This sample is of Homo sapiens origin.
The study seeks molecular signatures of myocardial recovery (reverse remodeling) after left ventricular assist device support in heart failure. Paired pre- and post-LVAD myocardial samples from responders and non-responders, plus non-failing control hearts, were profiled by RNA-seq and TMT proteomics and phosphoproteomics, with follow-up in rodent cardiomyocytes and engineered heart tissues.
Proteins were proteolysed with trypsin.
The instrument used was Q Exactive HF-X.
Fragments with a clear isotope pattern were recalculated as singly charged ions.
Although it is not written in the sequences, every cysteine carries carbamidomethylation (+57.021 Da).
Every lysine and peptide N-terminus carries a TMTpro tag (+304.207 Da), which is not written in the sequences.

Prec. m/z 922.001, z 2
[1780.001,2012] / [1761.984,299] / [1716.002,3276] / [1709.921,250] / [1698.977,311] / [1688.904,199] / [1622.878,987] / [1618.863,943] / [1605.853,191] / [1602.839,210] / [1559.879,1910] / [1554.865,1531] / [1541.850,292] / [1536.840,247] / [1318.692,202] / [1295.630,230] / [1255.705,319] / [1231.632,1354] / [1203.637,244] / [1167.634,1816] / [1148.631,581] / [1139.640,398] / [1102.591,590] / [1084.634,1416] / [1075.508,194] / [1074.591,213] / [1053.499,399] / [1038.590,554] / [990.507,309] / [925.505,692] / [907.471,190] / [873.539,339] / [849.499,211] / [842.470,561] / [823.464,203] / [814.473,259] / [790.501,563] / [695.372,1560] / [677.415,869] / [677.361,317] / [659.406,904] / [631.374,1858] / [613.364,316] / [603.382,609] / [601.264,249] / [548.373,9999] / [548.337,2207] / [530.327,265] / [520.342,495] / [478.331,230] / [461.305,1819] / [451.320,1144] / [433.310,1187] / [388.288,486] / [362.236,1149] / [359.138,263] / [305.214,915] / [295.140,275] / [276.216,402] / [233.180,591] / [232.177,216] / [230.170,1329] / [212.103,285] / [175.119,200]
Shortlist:
1. GVSM[+15.9949]PNM[+15.9949]LEPK [high, 99%]
Modified residues: oxidation on M4 and oxidation on M7 | Formula: C67[13C]14H137N15[15N]4O24S2 | Intensity explained: 58% | Cleavages seen: 8 of 10 | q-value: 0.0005 | Protein match: Actin-binding LIM protein 1 (ABLIM1, O14639) | Position in protein: 704-714 | Organism: Homo sapiens | Observed mass: 1841.987 Da
Assigned peaks: y1 451.320 | y2 548.373 | y3 677.415 | y4 790.501 | y7 1148.631 | b1 362.236 | b2 461.305 | b3 548.337 | b4 695.372 | b7 1053.499 | b9 1295.630 | y3-H2O 659.406 | y5-CH4SO 873.539 | y7-CH4SO 1084.634 | y9-CH4SO 1318.692 | b3-H2O 530.327 | b4-CH4SO 631.374 | b4-H2O 677.361 | b6-CH4SO 842.470 | b8-CH4SO 1102.591 | b9-CH4SO 1231.632 | a2 433.310 | a3 520.342 | internal PN 212.103 | internal M[+15.9949]PN 359.138 | internal PNM[+15.9949]LE 601.264 | tag ion 305.214